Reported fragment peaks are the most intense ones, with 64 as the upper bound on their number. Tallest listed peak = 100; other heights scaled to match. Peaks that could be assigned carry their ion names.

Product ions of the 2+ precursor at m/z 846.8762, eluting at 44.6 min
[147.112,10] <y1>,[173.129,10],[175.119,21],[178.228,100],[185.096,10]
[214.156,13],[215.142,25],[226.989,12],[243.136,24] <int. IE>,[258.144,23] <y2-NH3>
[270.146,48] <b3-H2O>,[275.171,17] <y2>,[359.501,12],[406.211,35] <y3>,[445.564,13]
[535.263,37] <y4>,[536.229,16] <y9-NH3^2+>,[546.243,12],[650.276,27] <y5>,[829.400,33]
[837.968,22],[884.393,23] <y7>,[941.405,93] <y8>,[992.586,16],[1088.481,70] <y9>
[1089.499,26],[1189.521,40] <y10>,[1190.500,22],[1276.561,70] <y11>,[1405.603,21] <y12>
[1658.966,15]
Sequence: SSIESTFGSFDEMQK (confidence 99%)
Monoisotopic mass: 1691.7349 Da; Precursor mass error: +1.8 ppm

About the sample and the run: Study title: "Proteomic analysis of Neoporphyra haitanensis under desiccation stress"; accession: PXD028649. Sampled organism(s): Pyropia haitanensis. The sample: material: thalli; treatment: desiccation to 5% relative water content. Digestion: trypsin. Measured on Orbitrap Fusion Lumos (HCD).